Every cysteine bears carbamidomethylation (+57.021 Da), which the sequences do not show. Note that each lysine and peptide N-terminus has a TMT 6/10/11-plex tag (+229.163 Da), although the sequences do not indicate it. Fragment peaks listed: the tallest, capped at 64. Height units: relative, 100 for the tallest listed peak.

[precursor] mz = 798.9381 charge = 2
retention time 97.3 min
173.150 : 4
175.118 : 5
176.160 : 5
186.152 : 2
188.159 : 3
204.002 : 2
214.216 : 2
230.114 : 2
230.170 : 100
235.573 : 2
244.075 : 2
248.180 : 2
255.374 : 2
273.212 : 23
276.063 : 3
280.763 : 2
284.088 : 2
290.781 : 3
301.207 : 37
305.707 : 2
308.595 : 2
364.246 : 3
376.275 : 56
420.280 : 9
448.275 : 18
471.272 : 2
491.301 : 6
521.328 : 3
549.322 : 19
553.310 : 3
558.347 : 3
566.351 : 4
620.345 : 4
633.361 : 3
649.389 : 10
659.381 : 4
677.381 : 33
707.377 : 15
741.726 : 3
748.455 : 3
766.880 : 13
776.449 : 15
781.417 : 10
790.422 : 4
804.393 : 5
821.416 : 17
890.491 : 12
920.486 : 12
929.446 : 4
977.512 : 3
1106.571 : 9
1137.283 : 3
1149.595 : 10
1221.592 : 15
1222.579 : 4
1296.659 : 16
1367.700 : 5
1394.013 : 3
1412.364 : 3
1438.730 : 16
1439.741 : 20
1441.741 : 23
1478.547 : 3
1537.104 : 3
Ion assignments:
- y1, 376.275
- y2, 491.301
- y3, 620.345
- y4, 707.377
- y5, 821.416
- y6, 920.486
- y8, 1149.595
- y9, 1296.659
- b1, 301.207
- b2, 448.275
- b3, 549.322
- b4, 677.381
- b5, 776.449
- b6, 890.491
- b8, 1106.571
- b9, 1221.592
- y5-NH3, 804.393
- a1, 273.212
- a2, 420.280
- a3, 521.328
- a4, 649.389
- a5, 748.455
- p-NH3^2+, 790.422
- int. TQ, 230.114
- cleaved tag, 230.170
Putative IDs:
  AFTQVNSEDK 99%
Modified residues: only the fixed ones
Chemical formula: C64[13C]8H115N15[15N]2O23
Calculated monoisotopic mass: 1595.8561 Da
Precursor error: +3.5 ppm
Share of listed intensity explained: 71%
Backbone bonds with an ion: 9 of 9
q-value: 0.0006
Protein: Large ribosomal subunit protein eL8 (RPL7A, P62424)
Protein positions: 203-212
Organism: Homo sapiens
Specificity: one end was not made by the enzyme

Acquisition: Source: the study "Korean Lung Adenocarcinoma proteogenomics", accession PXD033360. Species sampled: Homo sapiens. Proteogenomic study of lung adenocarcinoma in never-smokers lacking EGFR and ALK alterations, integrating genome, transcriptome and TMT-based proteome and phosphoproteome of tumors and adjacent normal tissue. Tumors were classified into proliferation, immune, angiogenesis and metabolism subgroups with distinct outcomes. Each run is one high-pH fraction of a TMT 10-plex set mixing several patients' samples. Proteolysis was carried out with trypsin. The spectra come from Q Exactive, and fragmentation was by HCD.